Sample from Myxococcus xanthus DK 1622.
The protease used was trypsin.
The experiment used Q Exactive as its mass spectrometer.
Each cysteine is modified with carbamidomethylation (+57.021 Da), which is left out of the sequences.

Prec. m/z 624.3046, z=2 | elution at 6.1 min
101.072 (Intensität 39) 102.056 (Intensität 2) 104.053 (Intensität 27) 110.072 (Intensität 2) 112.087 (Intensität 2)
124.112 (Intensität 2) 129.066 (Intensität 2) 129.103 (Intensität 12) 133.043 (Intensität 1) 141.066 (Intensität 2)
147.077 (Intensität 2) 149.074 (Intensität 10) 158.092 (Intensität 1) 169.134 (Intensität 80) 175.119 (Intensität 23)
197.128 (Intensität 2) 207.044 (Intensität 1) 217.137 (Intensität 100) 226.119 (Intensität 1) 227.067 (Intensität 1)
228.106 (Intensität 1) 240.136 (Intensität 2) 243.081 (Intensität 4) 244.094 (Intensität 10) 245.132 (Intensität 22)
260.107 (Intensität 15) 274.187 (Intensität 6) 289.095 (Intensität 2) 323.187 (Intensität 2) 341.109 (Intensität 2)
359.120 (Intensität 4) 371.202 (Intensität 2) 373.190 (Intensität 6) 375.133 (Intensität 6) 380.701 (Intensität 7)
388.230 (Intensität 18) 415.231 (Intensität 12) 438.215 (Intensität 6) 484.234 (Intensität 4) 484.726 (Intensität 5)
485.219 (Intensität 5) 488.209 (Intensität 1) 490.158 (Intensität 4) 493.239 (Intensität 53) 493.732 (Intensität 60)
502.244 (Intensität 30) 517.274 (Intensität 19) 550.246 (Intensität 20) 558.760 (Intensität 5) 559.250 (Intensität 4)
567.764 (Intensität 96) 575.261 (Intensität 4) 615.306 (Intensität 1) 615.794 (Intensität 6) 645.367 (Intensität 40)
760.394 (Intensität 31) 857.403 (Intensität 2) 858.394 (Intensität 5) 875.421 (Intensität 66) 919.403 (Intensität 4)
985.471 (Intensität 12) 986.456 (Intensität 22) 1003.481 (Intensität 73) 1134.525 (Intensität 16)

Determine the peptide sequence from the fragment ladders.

At charge 2+, a precursor m/z of 624.3046 gives a neutral mass of 1246.595 Da.

y ladder, starting at 19.018 for water plus a proton, read from the C-terminus:
y1 175.119: +156.101 = R
y2 274.187: +99.068 = V
y3 388.230: +114.043 = N
y4 517.274: +129.044 = E
y5 645.367: +128.093 = K
y6 760.394: +115.027 = D
y7 875.421: +115.027 = D
y8 1003.481: +128.060 = Q
y9 1134.525: +131.044 = M
Spacing between the final y ion and MH+: 113.08 = L/I

b ladder (N-terminus first), start = proton (1.007):
b2 245.132: +244.125 = tentatively F + P, or L/I + M, order unknown
b3 373.190: +128.058 = Q

The spectrum is assigned to IMQDDKENVR, calculated mass 1246.598 Da. The mass differences alone cannot distinguish L from I.

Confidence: 99%
What each peak is: {"imm Q": 101.072, "imm E": 102.056, "imm M": 104.053, "imm R-NH3": 112.087, "y1-NH3": 158.092, "y1": 175.119, "a2": 217.137, "int QD": 244.094, "b2": 245.132, "int MQ": 260.107, "y2": 274.187, "y5++": 323.187, "int QDD": 359.120, "y3-NH3": 371.202, "b3": 373.190, "int MQD": 375.133, "y6++": 380.701, "y3": 388.230, "y7++": 438.215, "int MQDD": 490.158, "y8-H2O++": 493.239, "y8-NH3++": 493.732, "y8++": 502.244, "y4": 517.274, "y9-H2O++": 558.760, "y9-NH3++": 559.250, "y9++": 567.764, "p-H2O++": 615.306, "p-NH3++": 615.794, "y5": 645.367, "y6": 760.394, "y7-NH3": 858.394, "y7": 875.421, "y8-H2O": 985.471, "y8-NH3": 986.456, "y8": 1003.481, "y9": 1134.525}